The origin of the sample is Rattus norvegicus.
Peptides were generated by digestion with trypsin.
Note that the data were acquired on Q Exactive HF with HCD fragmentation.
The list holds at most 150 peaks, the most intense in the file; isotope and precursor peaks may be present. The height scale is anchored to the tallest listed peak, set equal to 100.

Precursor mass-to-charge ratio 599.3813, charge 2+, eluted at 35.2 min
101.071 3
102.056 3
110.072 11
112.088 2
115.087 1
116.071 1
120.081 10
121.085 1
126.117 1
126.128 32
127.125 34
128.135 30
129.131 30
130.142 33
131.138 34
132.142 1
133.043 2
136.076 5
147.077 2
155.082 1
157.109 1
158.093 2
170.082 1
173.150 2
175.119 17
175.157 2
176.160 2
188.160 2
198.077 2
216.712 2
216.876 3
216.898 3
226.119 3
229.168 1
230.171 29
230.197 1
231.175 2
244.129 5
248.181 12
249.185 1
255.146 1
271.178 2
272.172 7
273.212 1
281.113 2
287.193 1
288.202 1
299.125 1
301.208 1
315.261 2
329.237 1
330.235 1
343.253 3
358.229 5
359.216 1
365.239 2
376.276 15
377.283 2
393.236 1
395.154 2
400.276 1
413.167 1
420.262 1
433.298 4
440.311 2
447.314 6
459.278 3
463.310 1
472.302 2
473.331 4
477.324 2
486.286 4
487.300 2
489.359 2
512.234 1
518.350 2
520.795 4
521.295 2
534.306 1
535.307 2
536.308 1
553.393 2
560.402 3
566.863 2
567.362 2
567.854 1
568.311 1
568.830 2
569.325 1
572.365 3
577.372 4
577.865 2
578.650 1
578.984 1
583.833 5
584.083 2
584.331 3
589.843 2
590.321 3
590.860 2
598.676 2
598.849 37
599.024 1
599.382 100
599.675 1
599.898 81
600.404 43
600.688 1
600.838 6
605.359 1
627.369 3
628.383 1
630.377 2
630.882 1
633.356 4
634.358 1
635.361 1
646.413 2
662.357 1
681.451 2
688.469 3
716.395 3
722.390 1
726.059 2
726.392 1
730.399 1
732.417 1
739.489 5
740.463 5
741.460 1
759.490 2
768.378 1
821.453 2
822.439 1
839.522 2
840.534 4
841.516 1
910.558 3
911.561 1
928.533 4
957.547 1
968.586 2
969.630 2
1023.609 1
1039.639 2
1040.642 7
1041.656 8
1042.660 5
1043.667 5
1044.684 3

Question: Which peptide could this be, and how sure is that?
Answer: [TMT6plex]-QTPALVALR
Estimated confidence: 99%

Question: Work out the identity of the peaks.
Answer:
m/z 101.071: imm(Q)
m/z 112.088: imm(R-17)
m/z 126.117: reporter
m/z 126.128: reporter
m/z 127.125: reporter
m/z 128.135: reporter
m/z 129.131: reporter
m/z 130.142: reporter
m/z 131.138: reporter
m/z 132.142: reporter 13C
m/z 157.109: y1-18
m/z 158.093: y1-17
m/z 175.119: y1
m/z 230.171: tag ion
m/z 231.175: tag ion 13C
m/z 271.178: y2-17
m/z 288.202: y2
m/z 330.235: a1
m/z 358.229: b1
m/z 459.278: b2
m/z 599.382: precursor^2+
m/z 627.369: b4
m/z 739.489: y7
m/z 839.522: b6
m/z 840.534: y8
m/z 910.558: b7
m/z 911.561: b7 13C

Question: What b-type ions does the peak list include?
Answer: b1, b2, b4, b6 and b7.

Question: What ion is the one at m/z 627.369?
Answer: You are looking at b4 at m/z 627.369, which corresponds to the first 4 residues (QTPA), charge 1+.

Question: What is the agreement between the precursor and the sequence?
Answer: We calculate m/z 599.3795, so the error is +3.0 ppm.

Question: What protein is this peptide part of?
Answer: 3-alpha-hydroxysteroid dehydrogenase (Akr1c9, P23457), residues 250 to 258.